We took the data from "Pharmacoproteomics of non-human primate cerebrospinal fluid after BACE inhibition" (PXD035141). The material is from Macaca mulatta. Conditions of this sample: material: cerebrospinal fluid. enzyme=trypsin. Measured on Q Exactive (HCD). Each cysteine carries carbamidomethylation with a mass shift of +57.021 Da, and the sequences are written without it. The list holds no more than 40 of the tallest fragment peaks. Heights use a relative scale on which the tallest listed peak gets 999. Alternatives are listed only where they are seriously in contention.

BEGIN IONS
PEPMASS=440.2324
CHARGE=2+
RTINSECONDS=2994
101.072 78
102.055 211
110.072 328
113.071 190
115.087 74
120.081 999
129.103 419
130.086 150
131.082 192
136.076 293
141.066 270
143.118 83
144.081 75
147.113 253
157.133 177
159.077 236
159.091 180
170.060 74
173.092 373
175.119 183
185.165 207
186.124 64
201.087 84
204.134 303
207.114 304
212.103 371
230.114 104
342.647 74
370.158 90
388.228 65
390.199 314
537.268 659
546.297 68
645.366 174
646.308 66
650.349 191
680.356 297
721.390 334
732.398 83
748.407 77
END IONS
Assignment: GTALFGEGK [almost certain, 99%]
Formula: C39H62N10O13
Calculated mass: 878.4498 Da
Precursor mass error: +0.5 ppm
Share of listed intensity explained: 62%
Bonds covered: 6 of 8
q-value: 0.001
Residues the ladder does not order: G1-T2, G6-E7
Fragment annotation:
imm. E 102.055
imm. F 120.081
y1-H2O 129.103
y1-NH3 130.086
a2 131.082
b2-H2O 141.066
y1 147.113
b2 159.077
int TA 173.092
y2-H2O 186.124
y2 204.134
b3-H2O 212.103
b3 230.114
y4 390.199
y5 537.268
y6 650.349
y7 721.390